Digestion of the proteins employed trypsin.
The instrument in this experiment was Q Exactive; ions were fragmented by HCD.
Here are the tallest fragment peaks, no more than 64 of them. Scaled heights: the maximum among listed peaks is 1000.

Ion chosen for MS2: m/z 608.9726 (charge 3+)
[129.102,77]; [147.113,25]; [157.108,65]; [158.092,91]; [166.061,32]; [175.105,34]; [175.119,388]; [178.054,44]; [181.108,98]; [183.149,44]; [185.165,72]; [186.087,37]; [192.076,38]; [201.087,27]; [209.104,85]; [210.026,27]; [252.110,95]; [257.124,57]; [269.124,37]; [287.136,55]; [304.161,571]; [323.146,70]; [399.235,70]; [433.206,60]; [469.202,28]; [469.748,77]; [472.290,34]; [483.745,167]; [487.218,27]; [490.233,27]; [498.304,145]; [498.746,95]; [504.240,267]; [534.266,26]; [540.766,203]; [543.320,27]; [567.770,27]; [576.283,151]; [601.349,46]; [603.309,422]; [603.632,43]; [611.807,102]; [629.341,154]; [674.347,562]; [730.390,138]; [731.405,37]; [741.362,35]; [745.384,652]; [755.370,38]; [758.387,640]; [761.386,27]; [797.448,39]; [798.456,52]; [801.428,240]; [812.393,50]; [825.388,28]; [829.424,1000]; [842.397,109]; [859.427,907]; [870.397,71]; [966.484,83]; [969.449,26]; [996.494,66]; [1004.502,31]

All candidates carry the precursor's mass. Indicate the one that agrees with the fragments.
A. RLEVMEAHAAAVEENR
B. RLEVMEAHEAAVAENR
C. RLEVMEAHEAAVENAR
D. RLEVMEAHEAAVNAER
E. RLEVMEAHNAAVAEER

Answer: E (RLEVMEAHNAAVAEER).

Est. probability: 99%
Fragment matches:
829.424 b7
859.427 y8
745.384 y7
758.387 b6
304.161 y2
674.347 y6
603.309 y5
175.119 y1
504.240 y4
801.428 a7
540.766 b9 2+
483.745 b8 2+
629.341 b5
576.283 b10 2+
498.304 b4
730.390 a6
842.397 y8-NH3
611.807 b11 2+
181.108 int(AH-CO)
252.110 int(HN)
498.746 y9 2+
158.092 y1-NH3
209.104 int(AH)
966.484 b8
323.146 int(AHN)
399.235 b3
996.494 y9
157.108 y1-H2O
433.206 y3
257.124 int(NAA)
287.136 y2-NH3
812.393 b7-NH3
601.349 a5
186.087 int(NA)
741.362 b6-NH3
567.770 b10-NH3 2+
490.233 y9-NH3 2+
487.218 y4-NH3
201.087 int(EA)
534.266 y10 2+